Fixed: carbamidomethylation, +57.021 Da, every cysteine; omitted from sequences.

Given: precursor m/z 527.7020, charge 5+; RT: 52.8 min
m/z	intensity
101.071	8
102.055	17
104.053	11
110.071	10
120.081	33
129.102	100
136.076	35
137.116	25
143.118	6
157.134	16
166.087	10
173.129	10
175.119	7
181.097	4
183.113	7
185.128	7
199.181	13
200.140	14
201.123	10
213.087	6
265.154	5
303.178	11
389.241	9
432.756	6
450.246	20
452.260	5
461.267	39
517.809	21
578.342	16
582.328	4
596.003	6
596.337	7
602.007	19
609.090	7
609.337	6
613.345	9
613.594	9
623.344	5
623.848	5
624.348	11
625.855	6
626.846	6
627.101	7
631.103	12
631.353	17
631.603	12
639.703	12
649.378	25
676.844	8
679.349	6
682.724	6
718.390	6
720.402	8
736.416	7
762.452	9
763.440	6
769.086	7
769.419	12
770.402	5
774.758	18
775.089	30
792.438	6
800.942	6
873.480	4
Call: LAKYNQLLRIEEELGSKAKFAGR
P(correct): 99%
Monoisotopic mass: 2633.4653 Da; Error: +3.1 ppm; Matched intensity: 49%; From protein: Alpha-enolase (ENO1, P06733); Location: 404-426; Organism: Homo sapiens; Residues whose order the peaks leave open: L1-A2, N5-Q6, L8-E12, A21-G22
Marked peaks: 461.267: y9^2; 136.076: immonium Y; 120.081: immonium F; 775.089: y20^3+i; 649.378: y6; 517.809: y10^2; 450.246: y4; 602.007: y16^3; 774.758: y20^3; 102.055: immonium E; 157.134: a2; 578.342: y5; 200.140: AK internal; 639.703: y17^3; 303.178: y3; 389.241: y7^2; 720.402: y19^3; 101.071: immonium Q; 736.416: b12^2; 185.128: b2; 175.119: y1; 800.942: b13^2; 718.390: b6; 432.756: y8^2; 452.260: y9-H2O^2; 582.328: y11^2

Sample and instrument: The analysed material came from Homo sapiens. Sample details: strain: MCF-7; material: cell lysate; method: SILAC, Q Exactive; silac pair: MCF-7 vs MCF-7 control. Protease used: trypsin. Fragmentation: HCD.